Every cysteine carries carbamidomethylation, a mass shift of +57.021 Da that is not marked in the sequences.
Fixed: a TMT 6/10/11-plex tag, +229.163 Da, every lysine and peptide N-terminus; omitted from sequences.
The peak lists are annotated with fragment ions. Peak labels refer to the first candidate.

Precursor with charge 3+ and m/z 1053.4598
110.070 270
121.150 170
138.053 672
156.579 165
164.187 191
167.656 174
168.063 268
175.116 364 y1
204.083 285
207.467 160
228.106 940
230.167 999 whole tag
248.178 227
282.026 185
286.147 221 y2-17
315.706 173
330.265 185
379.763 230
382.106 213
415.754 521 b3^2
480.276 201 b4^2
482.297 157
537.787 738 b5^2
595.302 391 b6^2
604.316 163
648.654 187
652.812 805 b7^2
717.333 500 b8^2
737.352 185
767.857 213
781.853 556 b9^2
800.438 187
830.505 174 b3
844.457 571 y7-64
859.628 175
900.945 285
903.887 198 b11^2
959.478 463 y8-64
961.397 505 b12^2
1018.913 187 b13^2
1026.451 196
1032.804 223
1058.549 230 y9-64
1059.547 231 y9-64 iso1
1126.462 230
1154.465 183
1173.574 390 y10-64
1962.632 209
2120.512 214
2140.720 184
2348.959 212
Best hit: QKDEDDDEEEDDDVDTM[Oxidation]LIMQR [likely, 75%] or QKDEDDDEEEDDDVDTMLIM[Oxidation]QR [unlikely, 25%]
Positional isomers that this scan does not fully resolve.
Source protein: Afadin (Afdn, Q9QZQ1); Organism: Mus musculus; Observed mass: 3157.358 Da

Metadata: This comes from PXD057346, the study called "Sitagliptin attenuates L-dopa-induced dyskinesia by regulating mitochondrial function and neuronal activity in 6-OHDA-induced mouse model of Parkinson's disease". In terms of species, the sample is from Mus musculus. Sample details: run type: fraction series; material: striatum; mixed conditions: vehicle + L-dopa and sitagliptin + L-dopa; fraction: fraction 09. Digest: trypsin. Measured on Orbitrap Exploris 240 (HCD).